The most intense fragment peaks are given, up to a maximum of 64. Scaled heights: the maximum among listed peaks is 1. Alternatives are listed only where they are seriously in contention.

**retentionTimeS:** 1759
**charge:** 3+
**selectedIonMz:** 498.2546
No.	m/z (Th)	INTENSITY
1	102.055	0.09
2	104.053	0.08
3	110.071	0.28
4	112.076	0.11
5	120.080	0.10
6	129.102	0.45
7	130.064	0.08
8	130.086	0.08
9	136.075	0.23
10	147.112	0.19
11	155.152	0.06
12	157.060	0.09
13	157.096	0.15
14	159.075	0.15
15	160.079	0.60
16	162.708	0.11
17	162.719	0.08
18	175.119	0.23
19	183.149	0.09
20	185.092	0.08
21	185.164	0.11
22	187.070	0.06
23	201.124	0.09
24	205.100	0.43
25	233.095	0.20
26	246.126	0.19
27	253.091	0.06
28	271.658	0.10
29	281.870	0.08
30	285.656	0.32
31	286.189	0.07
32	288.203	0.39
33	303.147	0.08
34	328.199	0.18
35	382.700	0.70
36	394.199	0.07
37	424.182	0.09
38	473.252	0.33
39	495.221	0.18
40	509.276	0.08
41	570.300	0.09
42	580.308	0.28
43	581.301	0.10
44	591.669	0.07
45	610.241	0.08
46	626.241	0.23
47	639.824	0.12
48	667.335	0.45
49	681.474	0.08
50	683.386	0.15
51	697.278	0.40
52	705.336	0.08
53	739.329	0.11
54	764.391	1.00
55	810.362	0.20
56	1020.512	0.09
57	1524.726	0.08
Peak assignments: {"y1-H2O": 129.10, "y1-NH3": 130.09, "y1": 147.11, "a2": 246.13, "b5++": 285.66, "y2-H2O": 303.15, "b4": 473.25, "y4": 495.22, "b5": 570.30, "y5": 610.24, "b6": 683.39, "y6": 697.28, "y7": 810.36}
Sequence: C[Carbamidomethyl]LKAPILSDSSC[Propionamide]K
Confidence in the match: favoured, 75%
Runners-up: none found

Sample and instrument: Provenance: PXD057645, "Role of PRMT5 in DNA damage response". Sample species: Homo sapiens. Digestion protease: trypsin. Instrument = Orbitrap Exploris 240; fragmentation = HCD.